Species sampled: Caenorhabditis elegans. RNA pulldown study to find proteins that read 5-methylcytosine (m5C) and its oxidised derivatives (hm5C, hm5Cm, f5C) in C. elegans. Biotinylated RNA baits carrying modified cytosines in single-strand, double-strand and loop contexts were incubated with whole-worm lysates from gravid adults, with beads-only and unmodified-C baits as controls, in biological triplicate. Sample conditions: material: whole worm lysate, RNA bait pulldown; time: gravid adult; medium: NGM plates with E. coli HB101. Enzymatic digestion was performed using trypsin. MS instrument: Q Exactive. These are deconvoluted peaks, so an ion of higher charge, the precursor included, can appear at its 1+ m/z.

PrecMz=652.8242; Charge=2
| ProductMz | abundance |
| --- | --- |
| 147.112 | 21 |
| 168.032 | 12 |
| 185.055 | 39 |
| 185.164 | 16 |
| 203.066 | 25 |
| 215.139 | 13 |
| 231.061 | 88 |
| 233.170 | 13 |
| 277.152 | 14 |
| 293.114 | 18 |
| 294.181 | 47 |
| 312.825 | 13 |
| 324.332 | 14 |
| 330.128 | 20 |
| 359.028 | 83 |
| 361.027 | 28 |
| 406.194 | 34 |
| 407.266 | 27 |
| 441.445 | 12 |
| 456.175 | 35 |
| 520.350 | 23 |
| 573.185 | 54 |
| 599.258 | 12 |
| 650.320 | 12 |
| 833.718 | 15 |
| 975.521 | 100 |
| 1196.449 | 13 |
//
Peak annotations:
y1	147.112
y2	294.181
y3	407.266
y4	520.350
y7	975.521
b2	231.061
b3	330.128
y2-NH3	277.152
a2	203.066
internal-YE	293.114
internal-EYI	406.194
internal-YEY	456.175
Match: DDVYEYIIFK 0.99
Modifications: none
Theoretical neutral mass: 1303.6336 Da
Bond coverage: 6 of 9
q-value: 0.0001
From protein: Protein LSM14 homolog car-1 (car-1, Q9XW17)
Location: 59-68
Species: Caenorhabditis elegans
Neutral mass: 1303.634 Da
Residues the ladder does not order: Y4-Y6